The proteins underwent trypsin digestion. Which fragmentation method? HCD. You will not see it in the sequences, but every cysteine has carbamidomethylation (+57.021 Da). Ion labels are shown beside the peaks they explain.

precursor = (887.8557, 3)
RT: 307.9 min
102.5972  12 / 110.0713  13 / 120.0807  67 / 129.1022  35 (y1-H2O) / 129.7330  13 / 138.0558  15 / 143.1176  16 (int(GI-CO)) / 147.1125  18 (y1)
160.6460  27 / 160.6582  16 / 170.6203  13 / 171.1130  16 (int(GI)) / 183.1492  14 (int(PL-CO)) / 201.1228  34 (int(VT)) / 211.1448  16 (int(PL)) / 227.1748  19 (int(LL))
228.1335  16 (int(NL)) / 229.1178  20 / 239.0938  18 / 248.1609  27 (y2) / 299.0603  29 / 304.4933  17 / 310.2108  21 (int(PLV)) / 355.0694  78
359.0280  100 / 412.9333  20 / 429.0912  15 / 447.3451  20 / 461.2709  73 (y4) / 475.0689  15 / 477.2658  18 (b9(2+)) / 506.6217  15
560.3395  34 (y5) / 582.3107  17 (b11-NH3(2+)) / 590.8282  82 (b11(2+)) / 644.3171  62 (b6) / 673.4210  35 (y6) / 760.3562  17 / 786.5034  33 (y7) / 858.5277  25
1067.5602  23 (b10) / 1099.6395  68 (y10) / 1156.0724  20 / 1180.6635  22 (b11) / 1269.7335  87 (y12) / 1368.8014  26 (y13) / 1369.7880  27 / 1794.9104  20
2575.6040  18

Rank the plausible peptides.
1. KCGGIQPLVNLLVGINQALLVNVTK, probability 99%

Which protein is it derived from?
Outer dynein arm-docking complex subunit 2 (ODAD2, Q5T2S8), residues 795 to 819.

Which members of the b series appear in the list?
b6, b9, b10 and b11.